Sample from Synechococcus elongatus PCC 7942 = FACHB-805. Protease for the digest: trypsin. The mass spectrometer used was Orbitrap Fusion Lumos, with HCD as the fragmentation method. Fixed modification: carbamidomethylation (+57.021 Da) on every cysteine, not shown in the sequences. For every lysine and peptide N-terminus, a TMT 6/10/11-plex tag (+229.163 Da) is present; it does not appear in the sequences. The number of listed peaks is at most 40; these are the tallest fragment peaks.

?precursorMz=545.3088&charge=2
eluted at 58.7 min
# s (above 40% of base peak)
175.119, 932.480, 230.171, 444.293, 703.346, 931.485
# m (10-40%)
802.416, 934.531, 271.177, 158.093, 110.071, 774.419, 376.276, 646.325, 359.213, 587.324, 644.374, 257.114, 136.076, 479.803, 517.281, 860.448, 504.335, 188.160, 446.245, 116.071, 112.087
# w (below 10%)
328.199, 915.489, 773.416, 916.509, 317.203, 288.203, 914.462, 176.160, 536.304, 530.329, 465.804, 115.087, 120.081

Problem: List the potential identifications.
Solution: SEAEGVLR (secure)

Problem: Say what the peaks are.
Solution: 175.119 is y1, 230.171 is tag ion, 444.293 is y4, 703.346 is b5, 802.416 is b6, 271.177 is y2-NH3, 158.093 is y1-NH3, 774.419 is a6, 646.325 is b4, 644.374 is y6, 517.281 is b3, 446.245 is b2, 112.087 is imm. R-NH3, 773.416 is y7, 317.203 is b1, 288.203 is y2, 536.304 is p-H2O(2+)

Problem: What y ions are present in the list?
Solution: y1, y2, y4, y6 and y7.

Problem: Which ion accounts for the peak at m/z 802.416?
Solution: The ion b6 accounts for m/z 802.416: the first 6 residues (SEAEGV), charge 1+.

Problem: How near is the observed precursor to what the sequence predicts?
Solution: A theoretical m/z of 545.3087 puts the error at +0.2 ppm.

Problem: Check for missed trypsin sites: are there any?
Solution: No, none.